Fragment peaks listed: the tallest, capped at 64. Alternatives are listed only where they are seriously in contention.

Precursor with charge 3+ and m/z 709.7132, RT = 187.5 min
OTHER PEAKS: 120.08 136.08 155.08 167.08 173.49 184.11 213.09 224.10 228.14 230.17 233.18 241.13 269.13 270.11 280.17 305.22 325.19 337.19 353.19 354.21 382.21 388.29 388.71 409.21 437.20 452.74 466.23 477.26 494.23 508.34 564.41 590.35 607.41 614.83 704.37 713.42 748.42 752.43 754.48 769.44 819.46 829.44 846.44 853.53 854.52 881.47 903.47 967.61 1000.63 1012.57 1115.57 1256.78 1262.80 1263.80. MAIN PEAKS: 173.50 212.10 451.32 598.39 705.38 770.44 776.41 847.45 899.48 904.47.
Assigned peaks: immonium F (120.08); int GP (155.08); int PN-CO (184.11); int PN (212.10); int NL (228.14); int GPN (269.13); whole tag (305.22); int PNL (325.19); int GPNL (382.21); y(1) (451.32); b(2) (477.26); b(3) (590.35); y(2) (598.39); b(4) (705.38); y(3) (713.42); a(5) (748.42); y(4)-H2O (752.43); y(4) (770.44); b(5) (776.41); a(6) (819.46); b(6)-H2O (829.44); b(6) (847.45); y(5)-H2O (881.47); y(5) (899.48); b(7) (904.47); y(6) (1012.57); b(9) (1115.57)
Potential peptides:
1. [TMTpro]-GDLDAAGPNLEGDFK[TMTpro] | 99%
Mods: a TMTpro tag on the N-terminus and a TMTpro tag on K15 | Matched intensity: 73% | Cleavages seen: 12 of 14 | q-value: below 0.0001 | Protein: AHNAK nucleoprotein (Ahnak, E9Q616) | Protein positions: 3159-3173 | Taxon: Mus musculus | Observed mass: 2126.118 Da | Order not fixed by the main ion series: G1-D2, P8-N9

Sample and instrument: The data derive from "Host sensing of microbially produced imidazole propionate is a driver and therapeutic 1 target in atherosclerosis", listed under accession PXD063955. Origin (species): Mus musculus. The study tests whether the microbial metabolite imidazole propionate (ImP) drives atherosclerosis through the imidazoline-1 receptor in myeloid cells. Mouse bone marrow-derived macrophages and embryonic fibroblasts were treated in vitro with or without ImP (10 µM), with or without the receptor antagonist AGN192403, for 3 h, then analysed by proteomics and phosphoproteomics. The digestion used trypsin. Spectra were acquired by HCD fragmentation; the instrument was Orbitrap Fusion.